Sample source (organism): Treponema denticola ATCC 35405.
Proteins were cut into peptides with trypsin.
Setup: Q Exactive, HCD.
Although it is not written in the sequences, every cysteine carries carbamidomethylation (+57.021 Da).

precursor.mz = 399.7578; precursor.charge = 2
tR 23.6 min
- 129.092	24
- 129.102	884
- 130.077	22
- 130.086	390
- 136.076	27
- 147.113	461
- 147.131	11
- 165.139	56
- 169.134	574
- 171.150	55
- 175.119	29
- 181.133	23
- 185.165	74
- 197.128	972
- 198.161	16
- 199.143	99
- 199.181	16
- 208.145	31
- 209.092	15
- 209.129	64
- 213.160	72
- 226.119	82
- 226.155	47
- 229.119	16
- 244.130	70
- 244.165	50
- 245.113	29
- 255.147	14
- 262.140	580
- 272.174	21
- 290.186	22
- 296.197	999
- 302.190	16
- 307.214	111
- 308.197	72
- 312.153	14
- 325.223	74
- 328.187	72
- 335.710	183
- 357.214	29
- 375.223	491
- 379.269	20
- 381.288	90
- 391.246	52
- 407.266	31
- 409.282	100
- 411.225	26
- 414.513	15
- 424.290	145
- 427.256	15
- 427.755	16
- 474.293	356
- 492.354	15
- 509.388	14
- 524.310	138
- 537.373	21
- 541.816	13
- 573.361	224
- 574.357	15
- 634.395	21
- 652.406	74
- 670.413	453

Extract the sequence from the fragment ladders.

The precursor has m/z 399.7578 and charge 2+, which gives a neutral mass of 797.501 Da.

y ladder from the C-terminus, baseline water + proton = 19.018:
y1 147.113: +128.095 = K
y2 262.140: +115.027 = D
y3 375.223: +113.083 = L/I
y4 474.293: +99.070 = V
y5 573.361: +99.068 = V
y6 670.413: +97.052 = P
Step from the last y ion to MH+: 128.10 = K

b series (read from the N-terminus; start 1.007, a proton):
b2 226.155: +225.148 = maybe K + P; order not shown
b3 325.223: +99.068 = V
b4 424.290: +99.067 = V
b5 537.373: +113.083 = L/I
b6 652.406: +115.033 = D
Last b -> MH+ - H2O (whole peptide): 128.09 = K

Record: peptide KPVVIDK, matched; mass 797.501 Da, calculated. These steps cannot tell L from I.

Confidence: 99%
Matched peaks: y1-H2O = 129.102 | y1-NH3 = 130.086 | y1 = 147.113 | internal PV-CO = 169.134 | internal VV-CO = 171.150 | internal VI-CO = 185.165 | internal PV = 197.128 | a2 = 198.161 | internal VV = 199.143 | b2-H2O = 208.145 | b2-NH3 = 209.129 | internal VI = 213.160 | b2 = 226.155 | internal ID = 229.119 | y2-H2O = 244.130 | y2-NH3 = 245.113 | y2 = 262.140 | internal PVV = 296.197 | b3-H2O = 307.214 | b3-NH3 = 308.197 | b3 = 325.223 | internal VID = 328.187 | y6++ = 335.710 | y3-H2O = 357.214 | y3 = 375.223 | parent-NH3++ = 391.246 | b4-NH3 = 407.266 | internal PVVI = 409.282 | b4 = 424.290 | internal VVID = 427.256 | y4 = 474.293 | internal PVVID = 524.310 | b5 = 537.373 | y5 = 573.361 | b6-H2O = 634.395 | b6 = 652.406 | y6 = 670.413